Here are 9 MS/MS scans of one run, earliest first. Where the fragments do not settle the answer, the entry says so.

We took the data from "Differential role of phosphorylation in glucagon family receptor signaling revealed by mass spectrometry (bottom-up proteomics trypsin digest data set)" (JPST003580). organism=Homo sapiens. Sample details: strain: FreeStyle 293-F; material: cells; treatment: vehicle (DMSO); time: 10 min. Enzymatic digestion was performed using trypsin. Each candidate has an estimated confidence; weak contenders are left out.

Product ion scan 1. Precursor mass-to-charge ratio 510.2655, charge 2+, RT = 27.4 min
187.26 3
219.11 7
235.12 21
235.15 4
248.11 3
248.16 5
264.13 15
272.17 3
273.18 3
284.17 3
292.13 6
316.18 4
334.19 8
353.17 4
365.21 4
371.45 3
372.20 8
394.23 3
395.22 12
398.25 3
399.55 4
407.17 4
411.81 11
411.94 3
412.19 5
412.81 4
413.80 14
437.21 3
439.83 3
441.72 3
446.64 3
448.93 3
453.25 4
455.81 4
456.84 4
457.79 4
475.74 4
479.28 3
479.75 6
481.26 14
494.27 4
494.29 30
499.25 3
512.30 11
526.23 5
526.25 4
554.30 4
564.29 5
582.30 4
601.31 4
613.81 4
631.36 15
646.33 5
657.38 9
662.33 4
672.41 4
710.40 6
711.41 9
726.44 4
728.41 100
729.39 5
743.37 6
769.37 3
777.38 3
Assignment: [Carbamidomethyl]-AYPHVFTK
Conf.: 70%
Peak assignments: int(PH) (235.12) | y2 (248.16) | a2 (264.13) | b2 (292.13) | y5^2+ (316.18) | y3 (395.22) | b7^2+ (437.21) | int(PHVF) (481.26) | y4 (494.29) | b4 (526.25) | int(PHVFT) (582.30) | y5 (631.36) | y6-H2O (710.40) | y6 (728.41)

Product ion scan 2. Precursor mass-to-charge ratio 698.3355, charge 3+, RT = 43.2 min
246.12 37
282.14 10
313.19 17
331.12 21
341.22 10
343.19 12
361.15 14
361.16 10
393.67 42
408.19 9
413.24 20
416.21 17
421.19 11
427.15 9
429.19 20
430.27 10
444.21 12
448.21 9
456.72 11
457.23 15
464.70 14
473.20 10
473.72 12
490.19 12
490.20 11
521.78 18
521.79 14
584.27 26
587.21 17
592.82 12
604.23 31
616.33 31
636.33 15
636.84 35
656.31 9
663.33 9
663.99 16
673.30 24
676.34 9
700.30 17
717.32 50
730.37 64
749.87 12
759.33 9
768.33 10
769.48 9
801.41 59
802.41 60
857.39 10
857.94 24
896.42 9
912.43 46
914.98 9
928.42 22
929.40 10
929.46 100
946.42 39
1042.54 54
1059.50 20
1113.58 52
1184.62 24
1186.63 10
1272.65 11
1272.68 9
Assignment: C[Carbamidomethyl]LSENISAAIQANGEM[Carbamidomethyl]VTK
Conf.: 25%
Alternative assignments: C[Carbamidomethyl]LSENISAAIQANGE[Carbamidomethyl]MVTK (prob. 15%)
Positional isomers that this scan does not fully resolve.
Peak assignments for the first candidate: a2 (246.12) | int(AIQ) (313.19) | int(SEN) (331.12) | b3 (361.15) | int(LSEN) (444.21) | b4 (490.19) | b5-NH3 (587.21) | b5 (604.23) | y12-H2O^2+ (636.33) | b6-NH3 (700.30) | b6 (717.32) | y15^2+ (802.41) | b8-H2O (857.39) | y16-H2O^2+ (857.94) | b9-H2O (928.42) | b9-NH3 (929.40) | b9 (946.42) | b10 (1059.50)

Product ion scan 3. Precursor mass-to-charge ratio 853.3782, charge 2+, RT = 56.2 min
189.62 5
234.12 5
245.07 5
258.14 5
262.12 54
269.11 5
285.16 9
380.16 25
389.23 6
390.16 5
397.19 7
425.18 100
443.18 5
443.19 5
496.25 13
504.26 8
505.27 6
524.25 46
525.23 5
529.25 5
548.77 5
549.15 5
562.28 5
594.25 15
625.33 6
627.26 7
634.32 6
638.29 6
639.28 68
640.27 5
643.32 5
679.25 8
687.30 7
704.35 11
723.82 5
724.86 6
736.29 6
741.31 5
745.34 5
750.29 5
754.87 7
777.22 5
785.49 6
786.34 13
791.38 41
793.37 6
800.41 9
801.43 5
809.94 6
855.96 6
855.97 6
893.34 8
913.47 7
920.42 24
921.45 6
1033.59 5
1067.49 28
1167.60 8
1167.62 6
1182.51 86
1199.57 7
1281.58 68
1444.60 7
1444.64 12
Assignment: [Carbamidomethyl]-FGYVDFESAEDLEK
Conf.: 75%
Peak assignments: a2 (234.12) | int(ED) (245.07) | y2-H2O (258.14) | b2 (262.12) | y3 (389.23) | a3 (397.19) | b3 (425.18) | a4 (496.25) | y4 (504.26) | b4 (524.25) | b5 (639.28) | y6 (704.35) | b6 (786.34) | y7 (791.38) | y8 (920.42) | y9 (1067.49) | y10 (1182.51) | y11 (1281.58) | y12 (1444.64)

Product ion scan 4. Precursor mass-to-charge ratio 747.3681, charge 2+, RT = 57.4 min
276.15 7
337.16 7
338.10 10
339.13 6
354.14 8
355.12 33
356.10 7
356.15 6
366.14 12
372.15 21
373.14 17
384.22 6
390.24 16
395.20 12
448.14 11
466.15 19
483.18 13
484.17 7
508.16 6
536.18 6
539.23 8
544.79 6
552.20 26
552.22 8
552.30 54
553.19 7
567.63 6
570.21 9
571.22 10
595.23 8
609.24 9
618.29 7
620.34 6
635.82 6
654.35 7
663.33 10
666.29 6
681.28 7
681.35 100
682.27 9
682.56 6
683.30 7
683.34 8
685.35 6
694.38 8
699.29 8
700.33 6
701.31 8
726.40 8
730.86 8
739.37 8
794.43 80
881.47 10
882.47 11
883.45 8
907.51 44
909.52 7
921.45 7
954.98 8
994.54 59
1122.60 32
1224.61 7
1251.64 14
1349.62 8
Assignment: [Carbamidomethyl]-QDAQSLHGDIPQK
Conf.: 25%
Alternative assignments: QD[Carbamidomethyl]AQSLHGDIPQK (prob. 10%)
Positional isomers that this scan does not fully resolve.
Peak assignments for the first candidate: b3-H2O (354.14) | b3-NH3 (355.12) | b3 (372.15) | b4-NH3 (483.18) | b6-NH3 (683.30) | b6 (700.33) | y7 (794.43) | y8 (907.51) | y9 (994.54) | y10 (1122.60)

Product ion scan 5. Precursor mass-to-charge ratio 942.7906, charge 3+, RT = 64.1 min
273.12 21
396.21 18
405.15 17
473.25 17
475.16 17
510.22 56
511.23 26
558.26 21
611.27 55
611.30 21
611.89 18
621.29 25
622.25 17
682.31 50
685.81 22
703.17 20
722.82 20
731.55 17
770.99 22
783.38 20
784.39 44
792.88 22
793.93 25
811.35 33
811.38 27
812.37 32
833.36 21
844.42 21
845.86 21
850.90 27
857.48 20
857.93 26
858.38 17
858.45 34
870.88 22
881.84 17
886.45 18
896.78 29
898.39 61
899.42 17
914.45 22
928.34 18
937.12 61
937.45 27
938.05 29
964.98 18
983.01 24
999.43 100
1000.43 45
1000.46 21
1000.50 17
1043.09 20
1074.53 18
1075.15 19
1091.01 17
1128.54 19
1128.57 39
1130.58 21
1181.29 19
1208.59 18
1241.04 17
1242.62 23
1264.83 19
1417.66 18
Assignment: [Carbamidomethyl]-KLSEEEILENPDLFLTSEATDYGR
Conf.: 10%
Alternative assignments: KLSE[Carbamidomethyl]EEILENPDLFLTSEATDYGR (prob. 10%); KLSEE[Carbamidomethyl]EILENPDLFLTSEATDYGR (prob. 10%); KLSEEE[Carbamidomethyl]ILENPDLFLTSEATDYGR (prob. 10%)
Positional isomers that this scan does not fully resolve.
Peak assignments for the first candidate: y4 (510.22) | y5 (611.27) | y11-H2O^2+ (621.29) | y6 (682.31) | b13^2+ (784.39) | y14^2+ (792.88) | y7 (811.35) | b14^2+ (857.93) | a7 (858.45) | b7 (886.45) | y8 (898.39) | prec-NH3^3+ (937.12) | b16^2+ (964.98) | y9 (999.43) | b9 (1128.57) | b10 (1242.62)

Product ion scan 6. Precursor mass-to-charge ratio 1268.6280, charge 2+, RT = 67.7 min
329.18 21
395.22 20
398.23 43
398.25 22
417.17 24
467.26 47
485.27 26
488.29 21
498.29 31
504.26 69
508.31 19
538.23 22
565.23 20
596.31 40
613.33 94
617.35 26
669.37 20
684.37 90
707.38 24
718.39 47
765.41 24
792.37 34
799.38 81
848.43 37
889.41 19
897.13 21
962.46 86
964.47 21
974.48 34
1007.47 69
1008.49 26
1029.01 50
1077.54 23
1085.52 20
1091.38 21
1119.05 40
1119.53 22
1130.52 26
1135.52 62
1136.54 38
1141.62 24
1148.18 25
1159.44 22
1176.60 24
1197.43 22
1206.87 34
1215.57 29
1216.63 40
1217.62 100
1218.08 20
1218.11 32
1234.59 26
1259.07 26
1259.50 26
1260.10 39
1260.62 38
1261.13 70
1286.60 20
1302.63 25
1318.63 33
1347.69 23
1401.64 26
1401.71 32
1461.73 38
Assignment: [Carbamidomethyl]-AGVLSQADYLNLVQC[Carbamidomethyl]ETLEDLK
Conf.: 75%
Peak assignments: int(LSQ) (329.18) | b4 (398.23) | b5-H2O (467.26) | b5 (485.27) | y4 (504.26) | b6-NH3 (596.31) | b6 (613.33) | y5 (617.35) | b7 (684.37) | y6 (718.39) | b8 (799.38) | b9 (962.46) | y8 (1007.47) | y9 (1135.52) | y10 (1234.59) | prec-NH3^2+ (1260.10) | y11 (1347.69) | b13 (1401.71) | y12 (1461.73)

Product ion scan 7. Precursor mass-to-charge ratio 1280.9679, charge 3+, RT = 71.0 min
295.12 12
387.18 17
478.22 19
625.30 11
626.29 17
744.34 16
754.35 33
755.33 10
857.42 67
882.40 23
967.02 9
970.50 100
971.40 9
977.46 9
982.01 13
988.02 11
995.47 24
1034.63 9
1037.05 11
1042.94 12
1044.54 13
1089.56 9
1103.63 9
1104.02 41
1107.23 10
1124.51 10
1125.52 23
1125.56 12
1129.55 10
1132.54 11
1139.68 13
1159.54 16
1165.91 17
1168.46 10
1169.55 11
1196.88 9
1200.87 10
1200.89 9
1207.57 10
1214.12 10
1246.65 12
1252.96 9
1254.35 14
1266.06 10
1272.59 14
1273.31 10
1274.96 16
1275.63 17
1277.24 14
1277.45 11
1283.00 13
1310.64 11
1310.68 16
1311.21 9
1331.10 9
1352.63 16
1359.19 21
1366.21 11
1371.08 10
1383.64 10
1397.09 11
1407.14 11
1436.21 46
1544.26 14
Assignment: [Carbamidomethyl]-LSELEDLLPSRPEVPNIIGETEEVELQEFDSTR
Conf.: 40%
Peak assignments: b3 (387.18) | y4 (478.22) | y5 (625.30) | b6 (744.34) | y6 (754.35) | b7 (857.42) | y7 (882.40) | b8 (970.50) | y8-H2O (977.46) | y8 (995.47) | b18^2+ (1037.05) | y9 (1124.51) | prec-H2O^3+ (1274.96) | b11 (1310.68) | y11 (1352.63) | b24^2+ (1359.19) | y25^2+ (1436.21)

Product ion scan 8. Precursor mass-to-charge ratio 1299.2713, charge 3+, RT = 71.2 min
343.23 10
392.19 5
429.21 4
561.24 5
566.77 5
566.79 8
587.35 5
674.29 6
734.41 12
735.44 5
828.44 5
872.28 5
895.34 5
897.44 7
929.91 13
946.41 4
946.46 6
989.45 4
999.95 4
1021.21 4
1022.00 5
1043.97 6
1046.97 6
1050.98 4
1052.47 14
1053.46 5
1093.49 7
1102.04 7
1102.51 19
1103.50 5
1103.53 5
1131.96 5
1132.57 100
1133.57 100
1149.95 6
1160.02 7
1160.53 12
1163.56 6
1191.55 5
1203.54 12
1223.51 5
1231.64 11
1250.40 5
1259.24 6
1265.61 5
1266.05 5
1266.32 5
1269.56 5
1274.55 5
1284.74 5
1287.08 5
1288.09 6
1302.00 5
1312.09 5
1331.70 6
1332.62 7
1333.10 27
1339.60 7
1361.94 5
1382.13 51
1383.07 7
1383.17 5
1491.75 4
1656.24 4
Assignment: ALEWVGHTIC[Carbamidomethyl]N[Deamidated]DFQDAFVVDSC[Carbamidomethyl]VVPEGDFPFPVK
Conf.: 45%
Alternative assignments: ALEWVGHTIC[Carbamidomethyl]NDFQ[Deamidated]DAFVVDSC[Carbamidomethyl]VVPEGDFPFPVK (prob. 30%)
Positional isomers that this scan does not fully resolve.
Peak assignments for the first candidate: y3 (343.23) | int(LEW) (429.21) | y10^2+ (566.79) | y5 (587.35) | y6 (734.41) | b16^2+ (929.91) | b18-H2O^2+ (1043.97) | b19-H2O^2+ (1093.49) | b19^2+ (1102.51) | y20-H2O^2+ (1103.53) | y10 (1132.57) | y10 13C (1133.57) | b20^2+ (1160.02) | b21^2+ (1203.54) | y11 (1231.64) | b22-H2O^2+ (1274.55) | b23^2+ (1333.10)

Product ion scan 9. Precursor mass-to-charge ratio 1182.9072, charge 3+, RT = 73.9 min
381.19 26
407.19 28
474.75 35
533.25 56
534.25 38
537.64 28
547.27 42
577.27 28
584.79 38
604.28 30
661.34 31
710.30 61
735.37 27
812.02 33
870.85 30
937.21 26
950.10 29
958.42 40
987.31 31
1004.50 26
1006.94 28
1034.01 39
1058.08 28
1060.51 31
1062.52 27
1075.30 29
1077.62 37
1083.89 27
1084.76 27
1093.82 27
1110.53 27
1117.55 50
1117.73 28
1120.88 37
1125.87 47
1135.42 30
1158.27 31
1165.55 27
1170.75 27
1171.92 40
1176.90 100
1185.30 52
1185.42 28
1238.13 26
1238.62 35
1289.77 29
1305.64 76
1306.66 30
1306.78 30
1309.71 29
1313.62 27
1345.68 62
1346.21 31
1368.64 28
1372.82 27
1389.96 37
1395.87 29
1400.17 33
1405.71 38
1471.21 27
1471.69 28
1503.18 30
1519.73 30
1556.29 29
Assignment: ATYATSDFTLLELNNAANPAFN[Deamidated]LFWAGWDRR
Conf.: 30%
Alternative assignments: ATYATSDFTLLELNN[Deamidated]AANPAFNLFWAGWDRR (prob. 20%); ATYATSDFTLLELN[Deamidated]NAANPAFNLFWAGWDRR (prob. 15%); ATYATSDFTLLELNNAAN[Deamidated]PAFNLFWAGWDRR (prob. 10%)
Positional isomers that this scan does not fully resolve.
Peak assignments for the first candidate: b4 (407.19) | y8^2+ (547.27) | b7 (710.30) | b9 (958.42) | y19^2+ (1117.55) | prec-H2O^3+ (1176.90) | y21^2+ (1238.62) | b12 (1313.62) | y23^2+ (1345.68)